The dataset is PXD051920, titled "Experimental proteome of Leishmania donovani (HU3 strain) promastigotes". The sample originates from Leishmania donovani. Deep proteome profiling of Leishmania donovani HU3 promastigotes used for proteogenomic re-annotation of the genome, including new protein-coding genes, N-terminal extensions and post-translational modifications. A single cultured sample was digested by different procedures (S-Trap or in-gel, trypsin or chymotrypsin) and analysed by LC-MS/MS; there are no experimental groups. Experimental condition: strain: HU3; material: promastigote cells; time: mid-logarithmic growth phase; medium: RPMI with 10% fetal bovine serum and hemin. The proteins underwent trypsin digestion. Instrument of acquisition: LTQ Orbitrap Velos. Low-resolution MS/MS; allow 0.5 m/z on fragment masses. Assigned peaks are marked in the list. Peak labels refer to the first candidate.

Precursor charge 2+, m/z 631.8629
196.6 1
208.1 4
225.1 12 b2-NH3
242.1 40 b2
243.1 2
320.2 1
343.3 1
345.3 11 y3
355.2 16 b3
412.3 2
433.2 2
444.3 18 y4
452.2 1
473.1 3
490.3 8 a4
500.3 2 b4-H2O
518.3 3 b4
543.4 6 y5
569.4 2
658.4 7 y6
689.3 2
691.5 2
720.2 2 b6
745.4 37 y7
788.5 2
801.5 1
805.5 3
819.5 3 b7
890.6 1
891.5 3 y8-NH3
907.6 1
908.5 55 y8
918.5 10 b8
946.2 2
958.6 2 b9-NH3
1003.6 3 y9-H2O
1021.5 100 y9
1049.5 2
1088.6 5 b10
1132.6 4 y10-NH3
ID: LQLYSDVVGLR
Probability correct: 99%
Molecular formula: C57H95N15O17
Calculated mass: 1261.7030 Da
Error: +6.5 ppm
Matched intensity: 91%
Precursor neutral mass: 1261.711 Da
Order not fixed by the main ion series: L1-Q2, G9-L10